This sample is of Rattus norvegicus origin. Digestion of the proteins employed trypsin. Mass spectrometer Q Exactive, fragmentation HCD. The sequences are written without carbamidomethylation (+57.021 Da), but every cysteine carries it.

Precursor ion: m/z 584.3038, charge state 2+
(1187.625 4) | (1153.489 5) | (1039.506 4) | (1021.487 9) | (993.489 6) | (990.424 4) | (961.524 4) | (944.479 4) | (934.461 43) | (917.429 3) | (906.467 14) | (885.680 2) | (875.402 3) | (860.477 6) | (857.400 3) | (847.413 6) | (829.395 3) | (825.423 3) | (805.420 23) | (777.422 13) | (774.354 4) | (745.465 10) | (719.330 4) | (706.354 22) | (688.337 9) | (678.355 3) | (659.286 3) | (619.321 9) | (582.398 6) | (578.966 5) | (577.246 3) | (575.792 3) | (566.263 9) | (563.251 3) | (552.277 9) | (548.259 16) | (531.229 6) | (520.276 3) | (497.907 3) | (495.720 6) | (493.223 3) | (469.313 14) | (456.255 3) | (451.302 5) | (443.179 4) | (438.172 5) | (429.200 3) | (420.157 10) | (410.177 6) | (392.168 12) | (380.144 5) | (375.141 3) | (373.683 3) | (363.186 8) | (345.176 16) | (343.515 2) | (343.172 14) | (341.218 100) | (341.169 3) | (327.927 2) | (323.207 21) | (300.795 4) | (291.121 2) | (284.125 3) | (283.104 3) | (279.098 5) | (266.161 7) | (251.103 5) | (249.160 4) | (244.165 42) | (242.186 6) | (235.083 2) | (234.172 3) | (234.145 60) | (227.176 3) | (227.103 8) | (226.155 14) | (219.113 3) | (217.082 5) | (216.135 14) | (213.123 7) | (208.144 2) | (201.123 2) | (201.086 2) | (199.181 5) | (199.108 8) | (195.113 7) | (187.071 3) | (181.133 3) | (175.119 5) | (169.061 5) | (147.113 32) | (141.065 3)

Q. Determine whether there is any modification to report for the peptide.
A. No, none to report.

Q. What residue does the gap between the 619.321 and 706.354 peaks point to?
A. The gap is 87.033, which matches serine (S), residue mass 87.032.

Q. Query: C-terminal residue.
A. Lysine, i.e. K.

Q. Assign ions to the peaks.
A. 147.113: y1 +K | 234.145: y2 +S | 363.186: y3 +E | 343.172: b3 +RAD | 456.255: b4 +L | 619.321: b5 +Y | 706.354: b6 +S | 805.420: b7 +V | 934.461: b8 +E | 1021.487: b9 +S | 216.135: y2-H2O | 345.176: y3-H2O | 993.489: y9-H2O | 688.337: b6-H2O | 917.429: b8-NH3 | 678.355: a6 | 777.422: a7 | 906.467: a8 | 575.792: precursor-NH3++

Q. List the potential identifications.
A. RADLYSVESK - 0.99
Another precursor seems to contribute: EGNHKPETDYLKPPK (3+), giving 187.071: b2 | 244.165: y2 | 341.218: y3 | 438.172: b4 | 469.313: y4 | 566.263: b5 | 582.398: y5 | 1187.625: y10